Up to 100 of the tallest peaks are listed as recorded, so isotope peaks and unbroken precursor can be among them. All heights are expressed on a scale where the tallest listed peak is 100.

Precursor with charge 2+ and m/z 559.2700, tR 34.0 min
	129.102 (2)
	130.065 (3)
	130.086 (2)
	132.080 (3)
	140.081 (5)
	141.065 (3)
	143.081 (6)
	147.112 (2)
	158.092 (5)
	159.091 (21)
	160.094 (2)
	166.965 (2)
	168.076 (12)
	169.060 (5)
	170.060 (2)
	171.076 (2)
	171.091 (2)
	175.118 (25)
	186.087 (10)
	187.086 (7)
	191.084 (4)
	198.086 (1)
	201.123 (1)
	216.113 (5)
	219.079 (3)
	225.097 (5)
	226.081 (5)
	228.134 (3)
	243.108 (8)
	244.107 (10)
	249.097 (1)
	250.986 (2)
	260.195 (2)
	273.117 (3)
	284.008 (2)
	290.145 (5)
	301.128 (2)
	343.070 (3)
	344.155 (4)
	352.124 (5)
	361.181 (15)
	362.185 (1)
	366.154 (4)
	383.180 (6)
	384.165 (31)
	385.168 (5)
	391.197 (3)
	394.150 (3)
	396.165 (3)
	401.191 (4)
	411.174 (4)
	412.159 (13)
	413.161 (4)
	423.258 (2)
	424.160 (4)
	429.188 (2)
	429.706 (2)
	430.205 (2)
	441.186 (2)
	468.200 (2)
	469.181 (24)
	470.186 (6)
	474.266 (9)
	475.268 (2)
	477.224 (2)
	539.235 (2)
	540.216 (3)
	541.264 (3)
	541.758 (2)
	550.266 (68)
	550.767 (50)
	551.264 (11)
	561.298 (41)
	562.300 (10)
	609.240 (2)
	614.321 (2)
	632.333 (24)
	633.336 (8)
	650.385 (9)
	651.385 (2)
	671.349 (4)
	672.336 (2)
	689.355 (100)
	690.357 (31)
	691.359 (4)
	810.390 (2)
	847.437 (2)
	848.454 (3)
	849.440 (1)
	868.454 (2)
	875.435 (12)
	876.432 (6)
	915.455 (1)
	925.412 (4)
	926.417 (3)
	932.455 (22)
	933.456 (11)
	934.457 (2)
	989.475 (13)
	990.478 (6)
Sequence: QGGWGASLADR
Confidence in the match: 0.99
Not ruled out: none
Calculated mass: 1116.5312 Da; Backbone bonds with an ion: 10 of 10; Precursor neutral mass: 1116.525 Da; Residues the ladder does not order: none
Fragment ions: 158.09 a2, 159.09 W immonium, 160.09 W immonium 13C, 168.08 b2-H2O, 169.06 b2-NH3, 175.12 y1, 186.09 b2, 201.12 int. SL, 216.11 int. GW-CO, 225.10 b3-H2O, 226.08 b3-NH3, 243.11 b3, 244.11 int. GW, 273.12 y2-NH3, 290.15 y2, 301.13 int. GGW, 344.16 y3-NH3, 361.18 y3, 362.19 y3 13C, 401.19 a4, 411.17 b4-H2O, 412.16 b4-NH3, 413.16 b4-NH3 13C, 429.19 b4, 429.71 y8-NH3 2+, 430.21 y8-NH3 2+ 13C, 468.20 b5-H2O, 469.18 b5-NH3, 470.19 b5-NH3 13C, 474.27 y4, 475.27 y4 13C, 539.24 b6-H2O, 540.22 b6-NH3, 550.27 precursor-H2O 2+, 550.77 precursor-H2O 2+ 13C, 551.26 precursor-H2O 2+ 13C2, 561.30 y5, 562.30 y5 13C, 614.32 y6-H2O, 632.33 y6, 633.34 y6 13C, 671.35 y7-H2O, 689.36 y7, 690.36 y7 13C, 691.36 y7 13C2, 810.39 b9-H2O, 875.44 y8, 876.43 y8 13C, 925.41 b10-H2O, 926.42 b10-H2O 13C, 932.46 y9, 933.46 y9 13C, 934.46 y9 13C2, 989.48 y10, 990.48 y10 13C

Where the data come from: This one is from Homo sapiens. Ion dissociation was performed by HCD.